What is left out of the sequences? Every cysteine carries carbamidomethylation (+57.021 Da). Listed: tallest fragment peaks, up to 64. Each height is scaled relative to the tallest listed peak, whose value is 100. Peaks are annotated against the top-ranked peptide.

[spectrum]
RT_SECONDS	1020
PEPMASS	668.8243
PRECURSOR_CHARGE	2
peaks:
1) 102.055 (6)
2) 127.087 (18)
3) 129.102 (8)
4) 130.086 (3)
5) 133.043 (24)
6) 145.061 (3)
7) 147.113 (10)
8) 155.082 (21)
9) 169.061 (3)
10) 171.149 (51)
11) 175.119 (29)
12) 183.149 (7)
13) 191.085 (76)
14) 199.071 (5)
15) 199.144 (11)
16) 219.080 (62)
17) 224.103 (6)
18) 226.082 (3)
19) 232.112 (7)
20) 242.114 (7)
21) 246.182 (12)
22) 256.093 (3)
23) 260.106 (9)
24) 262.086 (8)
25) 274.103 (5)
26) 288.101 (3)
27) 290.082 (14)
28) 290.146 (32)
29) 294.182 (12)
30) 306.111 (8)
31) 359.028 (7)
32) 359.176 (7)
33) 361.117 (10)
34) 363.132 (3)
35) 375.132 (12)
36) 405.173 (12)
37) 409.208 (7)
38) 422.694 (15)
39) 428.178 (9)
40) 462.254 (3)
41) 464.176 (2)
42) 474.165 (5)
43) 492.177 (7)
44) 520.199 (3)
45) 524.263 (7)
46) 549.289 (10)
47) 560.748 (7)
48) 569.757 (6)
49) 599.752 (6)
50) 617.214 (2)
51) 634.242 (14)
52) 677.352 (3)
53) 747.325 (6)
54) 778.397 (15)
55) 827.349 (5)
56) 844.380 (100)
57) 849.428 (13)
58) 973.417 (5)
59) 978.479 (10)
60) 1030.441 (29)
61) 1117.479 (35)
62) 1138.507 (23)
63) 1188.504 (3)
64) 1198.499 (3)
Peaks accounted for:
- 102.06: E immonium
- 129.10: y1-H2O+
- 130.09: y1-NH3+
- 133.04: C(cam) immonium
- 147.11: y1+
- 171.15: a2+
- 199.14: b2+
- 246.18: y2+
- 359.18: b3+
- 361.12: int. CEA
- 462.25: y4+
- 549.29: y5+
- 560.75: y10-H2O++
- 569.76: y10++
- 677.35: y6+
- 778.40: y7+
- 849.43: y8+
- 978.48: y9+
- 1138.51: y10+
Putative IDs:
#1 VVCEATQSTDVK: 99%
Precursor mass error: +0.0 ppm
Backbone bonds with an ion: 9 of 11
Source protein: Importin-beta N-terminal domain containing protein, expressed (LOC_Os12g38110, Q9ZWR4)
Taxon: Oryza sativa
Measured neutral mass: 1335.634 Da

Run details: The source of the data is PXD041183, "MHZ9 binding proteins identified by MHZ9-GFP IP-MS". The sample originates from Oryza sativa. Experimental condition: material: etiolated seedlings; treatment: ethylene; dose: 10 μL/L; time: 8 h ethylene, 2-day-old seedlings; extract: GFP-Trap immunoprecipitation. The sample was digested using trypsin. The spectra were recorded on Q Exactive.